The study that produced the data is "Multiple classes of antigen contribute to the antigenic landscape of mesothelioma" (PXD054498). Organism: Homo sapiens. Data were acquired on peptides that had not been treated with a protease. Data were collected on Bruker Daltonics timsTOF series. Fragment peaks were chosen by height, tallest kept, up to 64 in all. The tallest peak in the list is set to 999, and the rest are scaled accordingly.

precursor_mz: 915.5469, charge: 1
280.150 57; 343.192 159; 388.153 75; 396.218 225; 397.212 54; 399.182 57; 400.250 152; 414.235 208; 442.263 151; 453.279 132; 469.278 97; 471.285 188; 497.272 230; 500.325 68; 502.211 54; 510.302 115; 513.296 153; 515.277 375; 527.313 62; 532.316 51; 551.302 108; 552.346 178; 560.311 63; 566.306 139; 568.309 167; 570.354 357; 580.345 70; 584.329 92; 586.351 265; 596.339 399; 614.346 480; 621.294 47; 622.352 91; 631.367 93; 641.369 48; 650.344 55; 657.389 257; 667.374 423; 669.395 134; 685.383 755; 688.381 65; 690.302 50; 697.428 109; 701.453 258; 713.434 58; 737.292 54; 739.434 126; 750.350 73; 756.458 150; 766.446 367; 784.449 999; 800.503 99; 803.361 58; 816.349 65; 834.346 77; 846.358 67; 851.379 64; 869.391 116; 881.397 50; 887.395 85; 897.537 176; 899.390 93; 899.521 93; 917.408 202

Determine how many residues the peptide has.
9 residues long.

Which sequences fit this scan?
{"DVKATVAVL": "firm"}

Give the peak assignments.
b(3) = 343.192, b(4)-H2O = 396.218, b(4)-NH3 = 397.212, int(VKAT) = 400.250, b(4) = 414.235, b(5)-H2O = 497.272, b(5) = 515.277, a(6) = 586.351, b(6)-H2O = 596.339, b(6) = 614.346, a(7) = 657.389, b(7)-H2O = 667.374, b(7) = 685.383, y(7) = 701.453, a(8) = 756.458, b(8)-H2O = 766.446, b(8) = 784.449, y(8) = 800.503, precursor-H2O = 897.537

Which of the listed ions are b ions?
b3, b4, b5, b6, b7 and b8.

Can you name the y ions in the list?
y7 and y8.

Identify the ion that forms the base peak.
m/z 784.449 represents b(8), namely the first 8 residues (DVKATVAV), charge 1+.

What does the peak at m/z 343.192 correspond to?
The peak at m/z 343.192 comes from b(3), that is, the first 3 residues (DVK), charge 1+.